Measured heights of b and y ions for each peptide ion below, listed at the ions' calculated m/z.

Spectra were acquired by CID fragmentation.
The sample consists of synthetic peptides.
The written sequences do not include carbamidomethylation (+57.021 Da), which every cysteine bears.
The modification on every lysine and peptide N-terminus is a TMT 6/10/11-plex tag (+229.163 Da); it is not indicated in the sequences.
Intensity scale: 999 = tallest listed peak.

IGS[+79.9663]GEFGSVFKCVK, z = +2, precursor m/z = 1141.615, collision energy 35
[343.254] 50 "b1",
[376.276] 230 "y1",
[400.276] 50 "b2",
[475.344] 70 "y2",
[567.274] 30 "b3",
[624.296] 10 "b4",
[635.375] 150 "y3",
[663.404] 20 "y7++",
[691.915] 30 "y8++",
[753.338] 170 "b5",
[765.449] 60 "y9++",
[824.431] 40 "b11++",
[858.481] 160 "y11++",
[900.407] 110 "b6",
[904.446] 40 "b12++",
[941.981] 50 "y12++",
[953.981] 999 "b13++",
[957.428] 90 "b7",
[970.491] 130 "y13++",
[992.633] 240 "y4",
[1044.460] 250 "b8",
[1238.770] 80 "y6",
[1290.597] 80 "b10",
[1325.802] 80 "y7",
[1382.823] 150 "y8",
[1529.891] 200 "y9",
[1647.855] 40 "b11",
[1658.934] 20 "y10",
[1715.955] 310 "y11",
[1807.885] 20 "b12",
[1882.954] 20 "y12",
[1906.954] 110 "b13",
[1939.975] 40 "y13"

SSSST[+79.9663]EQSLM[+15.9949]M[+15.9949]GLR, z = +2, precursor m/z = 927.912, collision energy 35
[288.203] 10 "y2",
[317.202] 30 "b1",
[345.224] 30 "y3",
[404.234] 30 "b2",
[491.266] 20 "b3",
[492.260] 40 "y4",
[548.760] 10 "y9++",
[578.298] 40 "b4",
[639.295] 50 "y5",
[726.299] 20 "y12++",
[752.379] 50 "y6",
[759.312] 20 "b5",
[769.815] 10 "y13++",
[839.411] 450 "y7",
[888.355] 999 "b6",
[967.470] 150 "y8",
[1016.414] 110 "b7",
[1096.513] 380 "y9",
[1103.446] 10 "b8",
[1216.530] 30 "b9",
[1277.527] 20 "y10",
[1363.565] 20 "b10",
[1364.559] 30 "y11",
[1510.600] 20 "b11",
[1538.623] 30 "y13",
[1680.706] 30 "b13"

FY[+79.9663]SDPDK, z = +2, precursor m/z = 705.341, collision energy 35
[376.276] 420 "y1",
[377.239] 110 "b1",
[491.303] 10 "y2",
[588.355] 959 "y3",
[620.268] 30 "b2",
[790.414] 20 "y5",
[822.327] 999 "b4",
[919.380] 20 "b5",
[1033.444] 20 "y6",
[1034.407] 270 "b6"

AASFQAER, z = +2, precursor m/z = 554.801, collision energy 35
[175.119] 390 "y1",
[252.132] 30 "y4++",
[301.207] 200 "b1",
[304.162] 20 "y2",
[372.244] 170 "b2",
[375.199] 60 "y3",
[404.701] 20 "y7++",
[459.276] 250 "b3",
[503.257] 50 "y4",
[606.345] 240 "b4",
[650.326] 70 "y5",
[734.403] 569 "b5",
[737.358] 220 "y6",
[805.441] 410 "b6",
[808.395] 420 "y7",
[934.483] 999 "b7"

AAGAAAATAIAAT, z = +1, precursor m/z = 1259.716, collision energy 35
[372.244] 10 "b2",
[429.266] 40 "b3",
[500.303] 70 "b4",
[571.340] 150 "b5",
[642.377] 220 "b6",
[713.414] 220 "b7",
[814.462] 270 "b8",
[885.499] 440 "b9",
[998.583] 999 "b10",
[1069.620] 859 "b11",
[1140.657] 719 "b12"

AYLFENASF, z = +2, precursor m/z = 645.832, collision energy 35
[253.118] 428 "y2",
[324.155] 57 "y3",
[438.198] 86 "y4",
[464.271] 57 "b2",
[567.241] 114 "y5",
[577.355] 200 "b3",
[714.309] 114 "y6",
[724.423] 314 "b4",
[827.393] 29 "y7",
[853.466] 314 "b5",
[967.509] 171 "b6",
[990.457] 29 "y8",
[1038.546] 999 "b7",
[1125.578] 114 "b8"

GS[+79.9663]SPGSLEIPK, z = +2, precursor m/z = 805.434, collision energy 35
[287.192] 50 "b1",
[376.276] 110 "y1",
[414.773] 30 "y5++",
[454.190] 90 "b2",
[473.328] 999 "y2",
[541.222] 50 "b3",
[586.413] 200 "y3",
[638.275] 90 "b4",
[695.296] 20 "b5",
[715.455] 90 "y4",
[782.328] 20 "b6",
[828.539] 60 "y5",
[895.412] 20 "b7",
[915.571] 40 "y6",
[972.593] 130 "y7",
[1024.455] 170 "b8",
[1069.646] 390 "y8",
[1137.539] 470 "b9",
[1156.677] 330 "y9",
[1234.592] 10 "b10"

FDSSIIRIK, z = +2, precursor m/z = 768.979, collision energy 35
[376.276] 400 "y1",
[377.239] 200 "b1",
[479.834] 20 "y6++",
[489.360] 260 "y2",
[492.266] 609 "b2",
[523.350] 999 "y7++",
[524.803] 240 "b7++",
[579.298] 70 "b3",
[580.864] 60 "y8++",
[645.461] 80 "y3",
[666.330] 110 "b4",
[758.545] 100 "y4",
[779.414] 70 "b5",
[871.629] 70 "y5",
[892.498] 130 "b6",
[958.661] 90 "y6",
[1045.693] 719 "y7",
[1048.599] 230 "b7",
[1160.720] 320 "y8",
[1161.683] 260 "b8"

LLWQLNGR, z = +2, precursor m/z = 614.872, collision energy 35
[175.119] 30 "y1",
[230.137] 609 "y4++",
[232.140] 40 "y2",
[294.167] 20 "y5++",
[343.254] 629 "b1",
[346.183] 90 "y3",
[387.206] 20 "y6++",
[443.748] 30 "y7++",
[456.338] 749 "b2",
[459.267] 170 "y4",
[587.326] 519 "y5",
[642.418] 330 "b3",
[770.476] 639 "b4",
[773.405] 709 "y6",
[883.560] 270 "b5",
[886.489] 999 "y7",
[997.603] 180 "b6",
[1054.625] 210 "b7"

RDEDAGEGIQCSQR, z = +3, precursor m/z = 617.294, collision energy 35
[193.639] 20 "b1++",
[251.153] 160 "b2++",
[303.178] 20 "y2",
[315.674] 160 "b3++",
[339.653] 10 "y5++",
[373.188] 999 "b4++",
[390.210] 70 "y3",
[408.706] 70 "b5++",
[424.706] 10 "y7++",
[437.217] 80 "b6++",
[501.298] 320 "b2",
[530.249] 280 "b8++",
[550.240] 200 "y4",
[586.791] 170 "b9++",
[630.341] 10 "b3",
[650.820] 230 "b10++",
[678.299] 350 "y5",
[730.836] 70 "b11++",
[745.368] 50 "b4",
[774.352] 60 "b12++",
[791.383] 60 "y6",
[816.405] 30 "b5",
[838.381] 120 "b13++",
[848.404] 340 "y7",
[873.426] 30 "b6",
[977.447] 20 "y8",
[1002.469] 40 "b7",
[1034.468] 50 "y9",
[1059.490] 60 "b8",
[1105.505] 270 "y10",
[1172.574] 20 "b9",
[1220.532] 20 "y11"

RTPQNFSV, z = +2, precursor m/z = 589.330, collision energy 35
[205.118] 69 "y2",
[356.719] 138 "b4++",
[386.271] 138 "b1",
[413.740] 689 "b5++",
[487.319] 999 "b2",
[530.790] 792 "b7++",
[691.341] 207 "y6",
[712.430] 138 "b4",
[792.389] 103 "y7",
[826.473] 172 "b5",
[973.542] 69 "b6"

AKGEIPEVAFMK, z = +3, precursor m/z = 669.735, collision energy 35
[301.207] 30 "b1",
[327.696] 20 "y3++",
[329.736] 30 "b2++",
[358.247] 40 "b3++",
[376.276] 370 "y1",
[412.749] 20 "y5++",
[422.768] 939 "b4++",
[477.270] 10 "y6++",
[479.310] 440 "b5++",
[507.316] 380 "y2",
[525.796] 120 "y7++",
[527.837] 90 "b6++",
[582.338] 40 "y8++",
[592.358] 999 "b7++",
[641.892] 829 "b8++",
[646.860] 50 "y9++",
[654.385] 539 "y3",
[658.465] 100 "b2",
[675.370] 10 "y10++",
[677.411] 390 "b9++",
[715.487] 10 "b3",
[725.422] 500 "y4",
[750.945] 250 "b10++",
[816.465] 120 "b11++",
[824.490] 250 "y5",
[844.529] 140 "b4",
[853.999] 40 "y11++",
[953.533] 50 "y6",
[957.613] 320 "b5",
[1050.586] 390 "y7",
[1163.670] 70 "y8",
[1183.709] 90 "b7"